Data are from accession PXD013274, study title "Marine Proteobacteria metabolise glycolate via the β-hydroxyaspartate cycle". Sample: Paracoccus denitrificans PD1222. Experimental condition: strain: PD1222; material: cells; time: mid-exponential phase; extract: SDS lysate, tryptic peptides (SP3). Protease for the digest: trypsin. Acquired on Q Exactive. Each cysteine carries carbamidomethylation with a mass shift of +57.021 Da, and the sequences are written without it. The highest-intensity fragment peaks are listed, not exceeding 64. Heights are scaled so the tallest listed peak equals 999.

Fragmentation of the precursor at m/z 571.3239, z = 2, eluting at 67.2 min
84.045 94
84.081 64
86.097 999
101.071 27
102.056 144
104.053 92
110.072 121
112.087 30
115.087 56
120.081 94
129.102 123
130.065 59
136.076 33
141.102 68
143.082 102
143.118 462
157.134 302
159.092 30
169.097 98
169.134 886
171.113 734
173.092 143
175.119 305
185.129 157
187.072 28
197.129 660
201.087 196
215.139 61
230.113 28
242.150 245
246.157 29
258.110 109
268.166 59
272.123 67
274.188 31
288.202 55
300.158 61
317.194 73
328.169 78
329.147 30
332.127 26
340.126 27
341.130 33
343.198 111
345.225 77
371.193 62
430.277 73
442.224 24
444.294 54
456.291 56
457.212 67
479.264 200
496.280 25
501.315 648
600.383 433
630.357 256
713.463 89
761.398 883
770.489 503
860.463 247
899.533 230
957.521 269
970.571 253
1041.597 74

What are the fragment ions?
175.12: y1
246.16: y2
317.19: y3
430.28: y4
501.32: y5
630.36: y6
761.40: y7
860.46: y8
957.52: y9
479.26: y9^2
185.13: b2
157.13: a2
268.17: int. APV
328.17: int. PVM
332.13: int. MEA
457.21: int. PVME
84.05: immonium E-18
86.10: immonium L/I
102.06: immonium E
104.05: immonium M
112.09: immonium R-17

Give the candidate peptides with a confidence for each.
IAPVMEAIAAR
Probability: 0.99
Not ruled out: nothing close
Further peaks fit a co-eluting peptide: VAAEGLVGVAVR [z=2] - b2 171.11, b3 242.15, y2 274.19, y3 345.23, b4 371.19, y4 444.29, y6 600.38, y7 713.46, y8 770.49, y9 899.53, y10 970.57